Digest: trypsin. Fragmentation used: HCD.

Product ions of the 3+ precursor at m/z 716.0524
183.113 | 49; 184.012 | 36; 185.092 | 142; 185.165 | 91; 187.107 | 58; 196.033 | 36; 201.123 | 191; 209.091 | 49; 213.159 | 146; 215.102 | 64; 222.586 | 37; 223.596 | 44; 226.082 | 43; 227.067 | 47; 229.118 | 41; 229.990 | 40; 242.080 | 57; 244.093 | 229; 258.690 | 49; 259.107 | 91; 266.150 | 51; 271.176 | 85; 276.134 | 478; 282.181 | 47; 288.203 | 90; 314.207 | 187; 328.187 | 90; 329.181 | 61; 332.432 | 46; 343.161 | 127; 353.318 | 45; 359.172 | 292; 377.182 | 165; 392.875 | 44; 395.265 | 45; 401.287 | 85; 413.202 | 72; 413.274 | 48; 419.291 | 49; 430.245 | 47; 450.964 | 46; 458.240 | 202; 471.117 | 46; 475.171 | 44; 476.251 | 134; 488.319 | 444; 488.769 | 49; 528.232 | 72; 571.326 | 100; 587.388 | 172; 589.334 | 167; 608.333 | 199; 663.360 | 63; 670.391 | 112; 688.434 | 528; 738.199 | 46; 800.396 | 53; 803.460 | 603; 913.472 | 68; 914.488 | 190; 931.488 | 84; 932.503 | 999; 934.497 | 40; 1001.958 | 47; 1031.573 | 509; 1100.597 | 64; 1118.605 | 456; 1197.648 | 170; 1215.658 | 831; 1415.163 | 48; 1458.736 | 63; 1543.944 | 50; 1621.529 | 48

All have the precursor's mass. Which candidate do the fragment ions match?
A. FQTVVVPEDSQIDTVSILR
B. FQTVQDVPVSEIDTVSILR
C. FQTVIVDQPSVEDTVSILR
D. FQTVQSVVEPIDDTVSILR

C, that is, FQTVIVDQPSVEDTVSILR. Counting the matched b and y ions gives 10 for A, 10 for B, 16 for C and 11 for D.

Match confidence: 99%
Peak assignments: 183.113: int TV-H2O; 185.092: int PS; 185.165: int VI-CO; 187.107: int SV; 201.123: int TV; 213.159: int VI; 215.102: int VD; 229.118: int VE; 244.093: int DQ; 259.107: b2-NH3; 271.176: y2-NH3; 276.134: b2; 288.203: y2; 314.207: int TVI; 328.187: int IVD; 329.181: int QTV; 343.161: int VDQ; 359.172: b3-H2O; 377.182: b3; 401.287: y3; 413.202: int PSVE; 413.274: int TVIV; 458.240: b4-H2O; 476.251: b4; 488.319: y4; 528.232: int PSVED; 571.326: b5-H2O; 587.388: y5; 589.334: b5; 608.333: y11^2+; 663.360: y12-H2O^2+; 670.391: b6-H2O; 688.434: y6; 803.460: y7; 913.472: b8-H2O; 914.488: y8-H2O; 931.488: b8; 932.503: y8; 1031.573: y9; 1100.597: y10-H2O; 1118.605: y10; 1197.648: y11-H2O; 1215.658: y11